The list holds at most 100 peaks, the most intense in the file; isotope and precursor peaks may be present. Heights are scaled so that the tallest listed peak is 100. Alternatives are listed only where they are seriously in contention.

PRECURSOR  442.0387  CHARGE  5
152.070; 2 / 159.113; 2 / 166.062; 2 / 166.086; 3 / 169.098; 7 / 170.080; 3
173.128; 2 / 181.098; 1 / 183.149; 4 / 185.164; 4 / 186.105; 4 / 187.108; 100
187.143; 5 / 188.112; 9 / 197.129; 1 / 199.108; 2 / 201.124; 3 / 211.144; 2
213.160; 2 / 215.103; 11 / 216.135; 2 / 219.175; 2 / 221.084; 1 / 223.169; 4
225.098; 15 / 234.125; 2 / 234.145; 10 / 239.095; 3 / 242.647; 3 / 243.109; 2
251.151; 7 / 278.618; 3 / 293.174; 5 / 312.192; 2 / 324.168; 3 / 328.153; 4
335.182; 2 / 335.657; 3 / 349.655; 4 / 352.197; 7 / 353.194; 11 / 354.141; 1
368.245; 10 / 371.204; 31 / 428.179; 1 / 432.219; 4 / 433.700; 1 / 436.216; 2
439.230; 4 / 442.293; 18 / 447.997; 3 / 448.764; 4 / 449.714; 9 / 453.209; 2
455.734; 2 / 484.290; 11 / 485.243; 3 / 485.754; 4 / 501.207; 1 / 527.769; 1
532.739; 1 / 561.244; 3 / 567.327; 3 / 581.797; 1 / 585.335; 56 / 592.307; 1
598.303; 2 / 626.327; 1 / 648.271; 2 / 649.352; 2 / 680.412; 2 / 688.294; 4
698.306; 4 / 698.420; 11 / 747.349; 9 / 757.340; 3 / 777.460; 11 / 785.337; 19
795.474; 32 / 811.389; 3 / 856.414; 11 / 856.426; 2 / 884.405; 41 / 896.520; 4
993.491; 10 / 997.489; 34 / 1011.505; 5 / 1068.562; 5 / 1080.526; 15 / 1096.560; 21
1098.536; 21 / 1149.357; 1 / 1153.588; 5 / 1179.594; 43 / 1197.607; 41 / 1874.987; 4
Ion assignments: 234.145 y2; 371.204 y3; 186.105 y3 2+; 484.290 y4; 242.647 y4 2+; 585.335 y5; 293.174 y5 2+; 698.420 y6; 795.474 y7; 896.520 y8; 448.764 y8 2+; 215.103 b2; 216.135 y2-H2O; 353.194 y3-H2O; 567.327 y5-H2O; 680.412 y6-H2O; 777.460 y7-H2O; 1874.987 y16-H2O; 187.108 a2; 173.128 int VT-CO; 181.098 int TP-H2O; 183.149 int PL-CO; 185.164 int IV-CO; 199.108 int TP; 201.124 int VT; 211.144 int PL; 213.160 int IV; 225.098 int SH; 251.151 int HI; 312.192 int TPL; 324.168 int VSH; 352.197 int TIH; 354.141 int SHE; 439.230 int TIHS; 453.209 int VSHE; 501.207 int SHEF; 561.244 int HEFF; 188.112 a2 iso1
Assignment: DVVSHEFFHIVTPLTIHSK
P(correct): 90%
Other contenders: none
Chemical formula: C103H156N26O28; Calculated mass: 2205.1582 Da; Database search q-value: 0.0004

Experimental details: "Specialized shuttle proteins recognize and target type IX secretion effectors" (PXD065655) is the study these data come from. The material is from Flavobacterium johnsoniae. enzyme=trypsin. Mass spectrometer used: Q Exactive Plus. These are deconvoluted peaks, so an ion of higher charge, the precursor included, can appear at its 1+ m/z.